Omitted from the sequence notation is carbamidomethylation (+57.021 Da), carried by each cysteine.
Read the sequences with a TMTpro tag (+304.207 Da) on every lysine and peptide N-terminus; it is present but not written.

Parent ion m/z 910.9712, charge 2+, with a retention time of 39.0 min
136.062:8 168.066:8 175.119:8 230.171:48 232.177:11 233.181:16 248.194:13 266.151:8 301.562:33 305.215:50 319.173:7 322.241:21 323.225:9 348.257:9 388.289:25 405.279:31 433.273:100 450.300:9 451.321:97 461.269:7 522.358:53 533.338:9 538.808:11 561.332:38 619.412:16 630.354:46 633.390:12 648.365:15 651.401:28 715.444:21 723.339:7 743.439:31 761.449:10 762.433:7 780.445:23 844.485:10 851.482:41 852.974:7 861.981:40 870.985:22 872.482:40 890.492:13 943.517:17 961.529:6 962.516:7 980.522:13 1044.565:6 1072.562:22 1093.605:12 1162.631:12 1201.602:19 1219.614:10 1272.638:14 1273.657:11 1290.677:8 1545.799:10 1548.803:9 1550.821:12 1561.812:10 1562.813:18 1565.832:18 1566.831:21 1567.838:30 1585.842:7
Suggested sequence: QQS[Phospho]LEAEEAK [confident]
PTMs: phosphorylation on S3
Chemical formula: C62[13C]14H128N15[15N]4O29P
Error: +3.5 ppm
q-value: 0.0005
Taxon: Mus musculus
Precursor neutral mass: 1819.928 Da
Fragment assignments:
433.273: b1+
451.321: y1+
522.358: y2+
305.215: tag ion
630.354: b3-H3PO4+
851.482: y5+
872.482: b5-H3PO4+
861.981: precursor-H3PO4++
561.332: b2+
743.439: b4-H3PO4+
405.279: a1+
651.401: y3+
780.445: y4+
1072.562: b7-H3PO4+
1201.602: b8-H3PO4+
943.517: b6-H3PO4+
1272.638: b9-H3PO4+
980.522: y6+
633.390: y3-H2O+
1162.631: y8-H3PO4+
1093.605: y7+
533.338: a2+
1290.677: y9-H3PO4+
762.433: y4-H2O+
962.516: y6-H2O+

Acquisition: The sample under study is from Mus musculus. Sample details: material: brain. Proteins were digested with trypsin. These are HCD spectra acquired on Q Exactive HF.